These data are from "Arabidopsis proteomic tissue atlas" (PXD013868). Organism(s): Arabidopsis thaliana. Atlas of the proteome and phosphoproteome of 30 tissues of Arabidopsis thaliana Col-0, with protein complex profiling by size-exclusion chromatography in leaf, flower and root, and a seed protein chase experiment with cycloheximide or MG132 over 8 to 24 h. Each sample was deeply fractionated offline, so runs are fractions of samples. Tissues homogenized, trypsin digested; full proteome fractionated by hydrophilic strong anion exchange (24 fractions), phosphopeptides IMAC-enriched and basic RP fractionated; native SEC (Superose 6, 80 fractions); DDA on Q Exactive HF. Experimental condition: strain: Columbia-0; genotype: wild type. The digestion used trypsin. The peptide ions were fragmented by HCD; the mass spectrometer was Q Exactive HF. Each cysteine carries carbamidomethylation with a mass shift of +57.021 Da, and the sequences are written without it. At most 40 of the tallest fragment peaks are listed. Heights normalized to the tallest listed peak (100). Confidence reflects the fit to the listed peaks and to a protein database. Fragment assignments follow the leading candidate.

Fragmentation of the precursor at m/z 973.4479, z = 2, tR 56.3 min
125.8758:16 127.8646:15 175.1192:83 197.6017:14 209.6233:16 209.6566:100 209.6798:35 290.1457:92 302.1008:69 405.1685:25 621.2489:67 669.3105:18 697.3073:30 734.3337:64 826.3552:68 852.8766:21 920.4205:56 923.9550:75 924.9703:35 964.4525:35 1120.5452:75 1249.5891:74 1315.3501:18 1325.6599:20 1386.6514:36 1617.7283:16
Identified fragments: {"175.1192": "y1 +R", "290.1457": "y2 +D", "405.1685": "y3 +D", "621.2489": "y5 +SE", "734.3337": "y6 +L", "920.4205": "y8 +SV", "1120.5452": "y10 +SL", "1249.5891": "y11 +E", "1386.6514": "y12 +H", "1617.7283": "y14 +CA", "852.8766": "y15^2 +S", "697.3073": "b7", "826.3552": "b8 +E", "1325.6599": "b13", "669.3105": "a7", "964.4525": "precursor-H2O^2"}
Interpretation: VAASCAHESLSVLSEDDR, probability 99%
Chemical formula: C78H128N24O32S; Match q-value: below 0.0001; Order not fixed by the main ion series: V1-A3, C5-A6, S9-L10, S11-V12, S14-E15